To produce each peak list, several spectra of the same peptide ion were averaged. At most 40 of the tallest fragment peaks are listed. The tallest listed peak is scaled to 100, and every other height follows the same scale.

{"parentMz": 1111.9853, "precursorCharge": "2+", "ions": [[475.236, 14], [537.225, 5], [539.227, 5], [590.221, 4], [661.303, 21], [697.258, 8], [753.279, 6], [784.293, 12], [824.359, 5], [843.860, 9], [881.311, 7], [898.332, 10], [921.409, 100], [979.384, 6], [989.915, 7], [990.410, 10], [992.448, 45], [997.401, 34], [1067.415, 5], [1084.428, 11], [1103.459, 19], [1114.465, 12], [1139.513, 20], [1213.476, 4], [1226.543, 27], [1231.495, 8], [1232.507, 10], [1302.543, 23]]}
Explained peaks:
- 475.236: y3
- 661.303: y5
- 824.359: y6
- 921.409: y7
- 992.448: y8
- 1139.513: y9
- 1226.543: y10
- 843.860: y14^2
- 989.915: y16^2
- 537.225: b4
- 697.258: b5
- 784.293: b6
- 898.332: b7
- 997.401: b8
- 1084.428: b9
- 1231.495: b10
- 1302.543: b11
- 881.311: b7-17
- 979.384: b8-18
- 1067.415: b9-17
- 1213.476: b10-18
- 1103.459: parent-17^2
- 990.410: y16^2 13C
- 1232.507: b10 13C
Possible peptides:
1. LMYEC(cam)SNVSFAPYGENWR [99%]
Modifications: carbamidomethylation on C5

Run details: The sample originates from Zea mays. Precursors were fragmented using CID.